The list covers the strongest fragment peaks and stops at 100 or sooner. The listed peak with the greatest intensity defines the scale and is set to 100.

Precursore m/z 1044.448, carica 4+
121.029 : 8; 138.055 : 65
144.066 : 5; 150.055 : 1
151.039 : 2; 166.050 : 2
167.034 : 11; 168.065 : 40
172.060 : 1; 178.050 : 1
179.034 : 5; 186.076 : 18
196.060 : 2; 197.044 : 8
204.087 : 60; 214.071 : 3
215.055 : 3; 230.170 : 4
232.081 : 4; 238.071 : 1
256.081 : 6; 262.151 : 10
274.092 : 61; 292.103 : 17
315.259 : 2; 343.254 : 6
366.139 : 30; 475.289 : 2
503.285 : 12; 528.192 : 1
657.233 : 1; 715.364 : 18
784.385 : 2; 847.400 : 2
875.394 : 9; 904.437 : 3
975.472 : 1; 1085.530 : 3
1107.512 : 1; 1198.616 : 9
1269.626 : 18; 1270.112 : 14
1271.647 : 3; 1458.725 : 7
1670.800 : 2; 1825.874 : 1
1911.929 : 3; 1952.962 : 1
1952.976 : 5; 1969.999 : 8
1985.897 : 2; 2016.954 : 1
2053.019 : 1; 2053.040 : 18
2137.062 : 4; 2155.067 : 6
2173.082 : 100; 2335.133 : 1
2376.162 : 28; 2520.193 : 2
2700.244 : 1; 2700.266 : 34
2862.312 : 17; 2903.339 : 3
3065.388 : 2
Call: (+229.16)-LC(+57.02)PDC(+57.02)PLLAPLN(+2204.77)DSR
Certainty: 0.90
Not ruled out: none
PTMs: a TMT 6/10/11-plex tag on the N-terminus, carbamidomethylation on C2, carbamidomethylation on C5 and an N-glycan of composition HexNAc4Hex5NeuAc2 on N12 | Formula: C165[13C]4H277N28[15N]O87S2 | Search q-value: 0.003 | Protein match: Alpha-2-HS-glycoprotein (AHSG, P12763) | Precursor neutral mass: 4173.763 Da
Annotation:
oxonium HexNAc fragment 138.055
oxonium HexNAc fragment 144.066
oxonium HexNAc-2H2O 168.065
oxonium HexNAc-H2O 186.076
oxonium HexNAc 204.087
tag ion 230.170
y2 262.151
oxonium NeuAc-H2O 274.092
oxonium NeuAc 292.103
a1 315.259
b1 343.254
oxonium HexHexNAc 366.139
a2 475.289
b2 503.285
oxonium Hex2HexNAc 528.192
oxonium HexHexNAcNeuAc 657.233
b4 715.364
a5 847.400
b5 875.394
b7 1085.530
b8 1198.616
Y0 1969.999
Y1 2173.082
Y2 2376.162
Y4 2700.266
Y5 2862.312

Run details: The material is from Homo sapiens. Conditions of this sample: strain: hiPSC-derived retinal pigment epithelium (from IMR-90 fibroblast iPSCs); material: cells. Digestion of the proteins employed trypsin. Acquisition was done on Q Exactive. Peaks come from MaxQuant's processed lists, in which most multiply charged fragments are given as 1+.